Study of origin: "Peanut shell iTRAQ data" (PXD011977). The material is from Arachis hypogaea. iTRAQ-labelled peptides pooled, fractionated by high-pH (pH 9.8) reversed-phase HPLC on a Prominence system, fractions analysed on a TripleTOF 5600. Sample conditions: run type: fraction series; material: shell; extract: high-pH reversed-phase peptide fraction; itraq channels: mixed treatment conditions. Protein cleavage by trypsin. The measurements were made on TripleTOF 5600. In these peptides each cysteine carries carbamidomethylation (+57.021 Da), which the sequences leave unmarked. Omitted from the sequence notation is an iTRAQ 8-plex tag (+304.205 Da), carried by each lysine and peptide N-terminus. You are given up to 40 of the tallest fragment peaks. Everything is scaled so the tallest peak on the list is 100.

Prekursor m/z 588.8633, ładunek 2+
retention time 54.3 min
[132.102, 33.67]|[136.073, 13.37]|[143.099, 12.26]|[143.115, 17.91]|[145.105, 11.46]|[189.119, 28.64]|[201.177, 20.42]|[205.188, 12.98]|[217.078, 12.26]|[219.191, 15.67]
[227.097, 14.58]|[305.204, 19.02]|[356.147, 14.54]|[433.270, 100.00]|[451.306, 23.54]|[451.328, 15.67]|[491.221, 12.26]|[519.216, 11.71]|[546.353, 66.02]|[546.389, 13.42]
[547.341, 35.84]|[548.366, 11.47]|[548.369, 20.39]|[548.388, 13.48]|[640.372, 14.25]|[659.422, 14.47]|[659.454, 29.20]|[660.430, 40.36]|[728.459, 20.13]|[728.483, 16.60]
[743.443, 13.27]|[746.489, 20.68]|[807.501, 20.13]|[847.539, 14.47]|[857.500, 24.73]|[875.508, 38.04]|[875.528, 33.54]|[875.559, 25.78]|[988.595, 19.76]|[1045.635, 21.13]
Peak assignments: 132.102 y1 +L; 433.270 b1 +Q; 546.353 b2 +L; 875.508 b5 +LSE; 988.595 b6 +L; 728.459 b4-H2O; 857.500 b5-H2O
Sequences that fit:
1. QLLSELGL | fairly confident
Modified residues: only the fixed ones; Formula: C46[13C]7H93N12[15N]O16; Monoisotopic mass: 1175.7068 Da; Precursor mass error: +4.4 ppm; Neutral mass: 1175.712 Da